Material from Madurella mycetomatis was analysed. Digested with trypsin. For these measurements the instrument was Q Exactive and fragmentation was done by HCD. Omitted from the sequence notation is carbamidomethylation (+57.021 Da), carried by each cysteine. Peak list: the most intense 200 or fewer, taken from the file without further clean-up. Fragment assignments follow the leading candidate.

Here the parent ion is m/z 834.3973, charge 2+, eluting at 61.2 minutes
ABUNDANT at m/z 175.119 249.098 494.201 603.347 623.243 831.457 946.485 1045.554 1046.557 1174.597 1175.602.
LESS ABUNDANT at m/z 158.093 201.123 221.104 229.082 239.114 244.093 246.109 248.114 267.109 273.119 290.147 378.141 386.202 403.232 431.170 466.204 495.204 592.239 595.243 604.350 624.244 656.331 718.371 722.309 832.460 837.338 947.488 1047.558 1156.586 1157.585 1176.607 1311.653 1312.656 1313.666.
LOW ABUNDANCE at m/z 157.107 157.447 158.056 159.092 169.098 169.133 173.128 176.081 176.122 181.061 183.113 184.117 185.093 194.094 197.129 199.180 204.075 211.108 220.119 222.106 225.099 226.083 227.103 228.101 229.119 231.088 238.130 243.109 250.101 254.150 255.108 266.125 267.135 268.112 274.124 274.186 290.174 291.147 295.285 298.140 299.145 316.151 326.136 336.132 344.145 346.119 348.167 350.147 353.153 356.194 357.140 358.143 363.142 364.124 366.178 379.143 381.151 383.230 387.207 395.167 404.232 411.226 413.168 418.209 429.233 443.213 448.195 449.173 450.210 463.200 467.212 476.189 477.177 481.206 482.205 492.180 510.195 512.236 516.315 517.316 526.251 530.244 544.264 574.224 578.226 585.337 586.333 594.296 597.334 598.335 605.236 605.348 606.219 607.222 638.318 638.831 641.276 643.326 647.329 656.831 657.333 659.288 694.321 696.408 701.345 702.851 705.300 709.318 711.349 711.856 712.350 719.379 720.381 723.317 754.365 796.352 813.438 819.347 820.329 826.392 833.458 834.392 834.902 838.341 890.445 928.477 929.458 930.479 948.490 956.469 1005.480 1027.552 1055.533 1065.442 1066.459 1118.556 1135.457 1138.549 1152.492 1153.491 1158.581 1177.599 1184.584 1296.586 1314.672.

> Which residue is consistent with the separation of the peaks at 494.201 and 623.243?
The difference is 129.042, which corresponds to glutamate (E), residue mass 129.043.

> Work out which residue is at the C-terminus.
R = arginine.

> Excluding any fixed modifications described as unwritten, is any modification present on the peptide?
Yes, it is modified: acetylation on the N-terminus.

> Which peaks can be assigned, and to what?
175.119 (y1+), 290.147 (y2+), 403.232 (y3+), 516.315 (y4+), 603.347 (y5+), 718.371 (y6+), 831.457 (y7+), 946.485 (y8+), 1045.554 (y9+), 1174.597 (y10+), 1311.653 (y11+), 656.331 (y11++), 229.082 (b2+), 357.140 (b3+), 494.201 (b4+), 623.243 (b5+), 722.309 (b6+), 837.338 (b7+), 1065.442 (b9+), 1152.492 (b10+), 157.107 (y1-H2O+), 158.093 (y1-NH3+), 273.119 (y2-NH3+), 386.202 (y3-NH3+), 585.337 (y5-H2O+), 701.345 (y6-NH3+), 928.477 (y8-H2O+), 929.458 (y8-NH3+), 1027.552 (y9-H2O+), 1156.586 (y10-H2O+), 647.329 (y11-H2O++), 711.349 (y12-H2O++), 476.189 (b4-H2O+), 477.177 (b4-NH3+), 605.236 (b5-H2O+), 606.219 (b5-NH3+), 1135.457 (b10-NH3+), 466.204 (a4+), 694.321 (a6+), 834.392 (p++), 173.128 (int. SI-CO), 183.113 (int. SI-H2O), 201.123 (int. SI), 211.108 (int. EV-H2O), 229.119 (int. EV), 238.130 (int. QH-CO), 239.114 (int. HE-CO), 244.093 (int. DQ), 249.098 (int. HE-H2O), 266.125 (int. QH), 267.109 (int. HE), 298.140 (int. LDS-H2O), 316.151 (int. LDS), 326.136 (int. EVD-H2O), 344.145 (int. EVD), 348.167 (int. HEV-H2O), 366.178 (int. HEV), 381.151 (int. DQH), 395.167 (int. QHE), 429.233 (int. LDSI), 443.213 (int. VDLD), 481.206 (int. HEVD), 510.195 (int. DQHE), 176.122 (y1+ 13C), 184.117 (int. SI-H2O 13C), 250.101 (int. HE-H2O 13C), 268.112 (int. HE 13C), 274.124 (y2-NH3+ 13C), 291.147 (y2+ 13C), 299.145 (int. LDS-H2O 13C), 358.143 (b3+ 13C), 387.207 (y3-NH3+ 13C), 404.232 (y3+ 13C), 467.212 (a4+ 13C), 495.204 (b4+ 13C), 517.316 (y4+ 13C), 604.350 (y5+ 13C), 605.348 (y5+ 13C2), 607.222 (b5-NH3+ 13C), 624.244 (b5+ 13C), 656.831 (y11++ 13C), 657.333 (y11++ 13C2), 711.856 (y12-H2O++ 13C), 719.379 (y6+ 13C), 720.381 (y6+ 13C2), 723.317 (b6+ 13C), 832.460 (y7+ 13C), 833.458 (y7+ 13C2), 838.341 (b7+ 13C), 947.488 (y8+ 13C), 948.490 (y8+ 13C2), 1046.557 (y9+ 13C), 1047.558 (y9+ 13C2), 1153.491 (b10+ 13C), 1157.585 (y10-H2O+ 13C), 1158.581 (y10-H2O+ 13C2), 1175.602 (y10+ 13C), 1176.607 (y10+ 13C2), 1312.656 (y11+ 13C), 1313.666 (y11+ 13C2), 1314.672 (y11+ 13C3)

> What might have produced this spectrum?
  [+42.0106]-ADQHEVDLDSIIDR - very high, 99%

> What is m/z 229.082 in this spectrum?
Peak at m/z 229.082, assigned b2+: the first 2 residues (AD), charge 1+.